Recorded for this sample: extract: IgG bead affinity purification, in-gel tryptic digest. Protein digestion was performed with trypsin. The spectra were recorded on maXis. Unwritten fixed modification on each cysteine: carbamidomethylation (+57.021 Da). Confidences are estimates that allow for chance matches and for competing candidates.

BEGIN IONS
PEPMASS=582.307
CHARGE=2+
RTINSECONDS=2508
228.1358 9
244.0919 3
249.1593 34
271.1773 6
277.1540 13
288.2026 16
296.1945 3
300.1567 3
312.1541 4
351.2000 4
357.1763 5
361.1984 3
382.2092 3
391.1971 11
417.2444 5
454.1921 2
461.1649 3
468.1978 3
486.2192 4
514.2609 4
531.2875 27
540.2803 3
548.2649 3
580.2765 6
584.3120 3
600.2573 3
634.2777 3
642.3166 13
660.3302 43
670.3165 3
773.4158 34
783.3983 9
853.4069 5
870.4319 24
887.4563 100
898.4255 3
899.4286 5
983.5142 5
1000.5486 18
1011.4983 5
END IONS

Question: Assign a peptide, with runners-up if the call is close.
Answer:
1. YLNLENELR (prob. 0.99)

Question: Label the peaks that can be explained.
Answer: internal LN 228.1358, internal EN 244.0919, a2 249.1593, y2-17 271.1773, b2 277.1540, y2 288.2026, internal NLE 357.1763, b3 391.1971, y3 417.2444, internal LENE 486.2192, y4-17 514.2609, y4 531.2875, y5-18 642.3166, y5 660.3302, y6 773.4158, y7-17 870.4319, y7 887.4563, y8-17 983.5142, y8 1000.5486

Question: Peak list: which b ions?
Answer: b2 and b3.

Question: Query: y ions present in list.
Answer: y2, y3, y4, y5, y6, y7 and y8.

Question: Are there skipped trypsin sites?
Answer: No missed sites.

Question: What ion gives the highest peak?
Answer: m/z 887.4563 = y7; the last 7 residues (NLENELR), charge 1+.